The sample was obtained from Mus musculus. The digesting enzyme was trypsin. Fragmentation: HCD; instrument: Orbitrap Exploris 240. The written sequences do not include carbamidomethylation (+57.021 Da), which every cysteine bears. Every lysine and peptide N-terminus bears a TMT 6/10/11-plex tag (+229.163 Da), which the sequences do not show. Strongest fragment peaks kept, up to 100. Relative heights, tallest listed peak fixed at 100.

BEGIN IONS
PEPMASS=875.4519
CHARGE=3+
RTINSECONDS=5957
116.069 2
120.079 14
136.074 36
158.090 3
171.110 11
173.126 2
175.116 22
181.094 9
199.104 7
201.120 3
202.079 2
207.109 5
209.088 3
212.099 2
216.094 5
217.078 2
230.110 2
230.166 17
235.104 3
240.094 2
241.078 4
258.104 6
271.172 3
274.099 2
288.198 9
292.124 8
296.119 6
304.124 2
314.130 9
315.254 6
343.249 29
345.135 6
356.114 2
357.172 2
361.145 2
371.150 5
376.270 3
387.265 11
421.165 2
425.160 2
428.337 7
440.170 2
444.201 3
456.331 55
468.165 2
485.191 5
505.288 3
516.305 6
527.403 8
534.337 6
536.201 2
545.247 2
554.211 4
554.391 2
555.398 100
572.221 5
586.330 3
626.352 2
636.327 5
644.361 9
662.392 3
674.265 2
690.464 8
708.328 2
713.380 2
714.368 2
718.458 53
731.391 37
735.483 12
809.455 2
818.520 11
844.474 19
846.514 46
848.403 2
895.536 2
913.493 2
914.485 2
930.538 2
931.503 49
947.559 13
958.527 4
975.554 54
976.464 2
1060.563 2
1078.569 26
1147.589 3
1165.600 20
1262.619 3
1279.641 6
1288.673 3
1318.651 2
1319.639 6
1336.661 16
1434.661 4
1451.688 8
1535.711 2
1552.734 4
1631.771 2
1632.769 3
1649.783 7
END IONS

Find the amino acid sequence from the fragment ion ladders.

Precursor (3+) at m/z 875.4519: neutral mass 2623.334 Da.

Stepping through the y ions from the C-terminus, beginning from water plus a proton (19.018):
y1 175.116: +156.098 = R
y2 288.198: +113.082 = L/I
y3 387.265: +99.067 = V
y4 516.305: +129.040 = E
y5 644.361: +128.056 = Q
y6 731.391: +87.030 = S
y7 844.474: +113.083 = L/I
y8 931.503: +87.029 = S
y9 1078.569: +147.066 = F
y10 1165.600: +87.031 = S
y11 1279.641: +114.041 = N
y12 1336.661: +57.020 = G
y13 1451.688: +115.027 = D
y14 1552.734: +101.046 = T
y15 1649.783: +97.049 = P
From the last y ion to the intact peptide (MH+): 974.56 = an open gap

b ions, from the N-terminus, starting at a proton (1.007):
b1 343.249: +342.242 = L/I with the terminal +229.16
b2 456.331: +113.082 = L/I
b3 555.398: +99.067 = V
b4 718.458: +163.060 = Y
b5 846.514: +128.056 = Q
b6 975.554: +129.040 = E
b? 1288.673: +313.119 = an open gap

Record: peptide LIVYQEPTDGNSFSLSQEVLR, matched; mass 2623.370 Da, calculated. Telling L from I takes more than these masses.

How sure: near certain
Assigned peaks: 175.116 = y1 | 288.198 = y2 | 387.265 = y3 | 516.305 = y4 | 644.361 = y5 | 731.391 = y6 | 844.474 = y7 | 931.503 = y8 | 1078.569 = y9 | 1165.600 = y10 | 1279.641 = y11 | 1336.661 = y12 | 1451.688 = y13 | 1552.734 = y14 | 1649.783 = y15 | 343.249 = b1 | 456.331 = b2 | 555.398 = b3 | 718.458 = b4 | 846.514 = b5 | 975.554 = b6 | 1288.673 = b9 | 158.090 = y1-NH3 | 271.172 = y2-NH3 | 626.352 = y5-H2O | 713.380 = y6-H2O | 714.368 = y6-NH3 | 913.493 = y8-H2O | 914.485 = y8-NH3 | 1060.563 = y9-H2O | 1147.589 = y10-H2O | 1262.619 = y11-NH3 | 1318.651 = y12-H2O | 1319.639 = y12-NH3 | 1434.661 = y13-NH3 | 1535.711 = y14-NH3 | 1631.771 = y15-H2O | 1632.769 = y15-NH3 | 958.527 = b6-NH3 | 315.254 = a1 | 428.337 = a2 | 527.403 = a3 | 690.464 = a4 | 818.520 = a5 | 947.559 = a6 | 171.110 = internal-PT-CO | 173.126 = internal-SL-CO | 181.094 = internal-PT-H2O | 199.104 = internal-PT | 201.120 = internal-SL | 202.079 = internal-NS | 207.109 = internal-SF-CO | 216.094 = internal-SQ | 217.078 = internal-TD | 230.110 = internal-QE-CO | 235.104 = internal-SF | 240.094 = internal-QE-H2O | 258.104 = internal-QE | 274.099 = internal-TDG | 292.124 = internal-YQ | 296.119 = internal-PTD-H2O | 314.130 = internal-PTD | 345.135 = internal-SQE | 357.172 = internal-QEV | 371.150 = internal-PTDG | 421.165 = internal-YQE | 444.201 = internal-SQEV | 485.191 = internal-PTDGN | 572.221 = internal-PTDGNS | 120.079 = immonium F | 136.074 = immonium Y | 230.166 = intact tag